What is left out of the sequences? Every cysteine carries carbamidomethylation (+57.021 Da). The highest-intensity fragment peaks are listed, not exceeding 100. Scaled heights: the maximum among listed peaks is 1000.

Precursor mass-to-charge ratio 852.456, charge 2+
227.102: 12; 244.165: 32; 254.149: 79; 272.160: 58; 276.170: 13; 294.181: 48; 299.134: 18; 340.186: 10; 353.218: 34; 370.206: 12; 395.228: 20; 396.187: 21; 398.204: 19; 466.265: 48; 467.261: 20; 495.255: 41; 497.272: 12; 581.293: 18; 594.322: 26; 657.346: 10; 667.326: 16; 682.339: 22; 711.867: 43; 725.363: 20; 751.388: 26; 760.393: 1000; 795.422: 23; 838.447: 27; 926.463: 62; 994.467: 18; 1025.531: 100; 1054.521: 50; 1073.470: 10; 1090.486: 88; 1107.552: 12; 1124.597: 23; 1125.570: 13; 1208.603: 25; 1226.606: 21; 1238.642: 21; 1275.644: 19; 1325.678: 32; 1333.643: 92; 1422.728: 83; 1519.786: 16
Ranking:
- LAPPSNVVMLTDATFK | 99%
Modified residues: none
Share of listed intensity explained: 72%
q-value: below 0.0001
Protein match: protein disulfide-isomerase (CTHT_0065740, G0SGB6)
Location: 137-152
Protein's organism: Chaetomium thermophilum
Precursor neutral mass: 1702.897 Da
Order taken from the database: L1-A2, F15-K16
Fragment matches: {"760.39": "y14^2+", "1025.53": "y9", "1422.73": "y13", "926.46": "y8", "466.27": "b5", "294.18": "y2", "711.87": "y13^2+", "495.26": "PPSNV internal", "1325.68": "y12", "594.32": "PPSNVV internal", "751.39": "y14-H2O^2+", "795.42": "y7", "1124.60": "y10", "682.34": "y6", "1238.64": "b12", "396.19": "PPSN internal", "395.23": "y3", "398.20": "PSNV internal", "299.13": "PSN internal", "581.29": "y5", "1519.79": "y14", "276.17": "y2-H2O", "497.27": "PSNVV internal"}

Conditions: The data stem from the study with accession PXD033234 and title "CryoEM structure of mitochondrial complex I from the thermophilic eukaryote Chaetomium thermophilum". organism=Thermochaetoides thermophila. Conditions of this sample: material: purified mitochondrial complex I. enzyme=trypsin. Instrument used: Orbitrap Fusion Lumos. Fragmentation used: HCD.